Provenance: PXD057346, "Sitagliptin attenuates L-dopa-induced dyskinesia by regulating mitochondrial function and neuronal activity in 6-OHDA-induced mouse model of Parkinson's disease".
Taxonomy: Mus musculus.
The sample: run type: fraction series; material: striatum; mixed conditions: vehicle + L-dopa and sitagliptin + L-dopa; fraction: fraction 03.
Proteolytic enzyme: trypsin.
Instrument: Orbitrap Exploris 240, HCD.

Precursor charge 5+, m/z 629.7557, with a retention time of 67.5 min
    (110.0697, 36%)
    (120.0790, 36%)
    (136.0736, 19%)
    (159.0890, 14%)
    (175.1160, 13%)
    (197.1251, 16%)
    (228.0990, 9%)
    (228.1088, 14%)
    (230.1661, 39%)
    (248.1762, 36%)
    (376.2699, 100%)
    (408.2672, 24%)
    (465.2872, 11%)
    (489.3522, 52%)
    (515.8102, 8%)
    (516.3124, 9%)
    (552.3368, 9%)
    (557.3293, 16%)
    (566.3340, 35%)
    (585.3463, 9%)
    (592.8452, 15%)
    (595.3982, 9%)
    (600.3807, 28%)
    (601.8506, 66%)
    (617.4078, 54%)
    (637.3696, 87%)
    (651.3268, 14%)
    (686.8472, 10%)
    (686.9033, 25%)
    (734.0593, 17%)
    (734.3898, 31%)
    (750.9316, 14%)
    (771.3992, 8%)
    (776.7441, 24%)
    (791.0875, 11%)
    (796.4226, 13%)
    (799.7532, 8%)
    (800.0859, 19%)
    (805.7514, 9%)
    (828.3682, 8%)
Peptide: [+229.1629]-K[+229.1629]LDNTTAAVQELGRENQSLQIK[+229.1629] as its M+1 isotope, 0.65; alternatively [+229.1629]-K[+229.1629]LDNTTAAVQELGREN[+0.9840]QSLQIK[+229.1629], 0.15; alternatively something unlisted, 0.20
Deamidation and a 13C precursor both add about 1 Da.
Organism: Mus musculus
Annotation (top candidate):
  230.1661 tag ion
  376.2699 y1
  408.2672 b3^2
  465.2872 b4^2
  489.3522 y2
  515.8102 b5^2
  516.3124 b5^2 13C
  557.3293 b6-18^2
  566.3340 b6^2
  592.8452 b7-18^2
  600.3807 y3-17
  601.8506 b7^2
  617.4078 y3
  637.3696 b8^2
  686.9033 b9^2
  750.9316 b10^2